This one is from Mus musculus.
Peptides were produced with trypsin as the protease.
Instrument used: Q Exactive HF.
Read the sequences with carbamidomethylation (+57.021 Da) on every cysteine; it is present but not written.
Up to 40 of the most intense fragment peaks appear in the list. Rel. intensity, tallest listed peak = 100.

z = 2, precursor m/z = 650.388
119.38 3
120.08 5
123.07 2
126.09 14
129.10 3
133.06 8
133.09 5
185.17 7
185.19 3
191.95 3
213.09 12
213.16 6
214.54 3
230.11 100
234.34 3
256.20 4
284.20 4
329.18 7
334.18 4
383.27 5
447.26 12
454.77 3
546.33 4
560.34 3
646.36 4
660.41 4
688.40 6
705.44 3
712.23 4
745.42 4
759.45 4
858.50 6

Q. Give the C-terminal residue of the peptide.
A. Residue: asparagine (N).

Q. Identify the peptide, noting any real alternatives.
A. LVAQLYK[+42.0106]IVPN - 99%

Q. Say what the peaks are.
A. 230.11 -> y2, 126.09 -> Imm-K(ac)-NH3, 447.26 -> internal LYK[+42.0106], 213.09 -> y2-NH3, 133.06 -> y1, 185.17 -> a2, 329.18 -> y3, 213.16 -> b2, 858.50 -> b7, 688.40 -> b6, 383.27 -> internal K[+42.0106]IV, 334.18 -> internal YK[+42.0106], 546.33 -> internal YK[+42.0106]IV, 256.20 -> a3, 660.41 -> a6, 284.20 -> b3, 560.34 -> internal LYK[+42.0106]I

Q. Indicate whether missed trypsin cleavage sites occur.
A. Zero missed sites.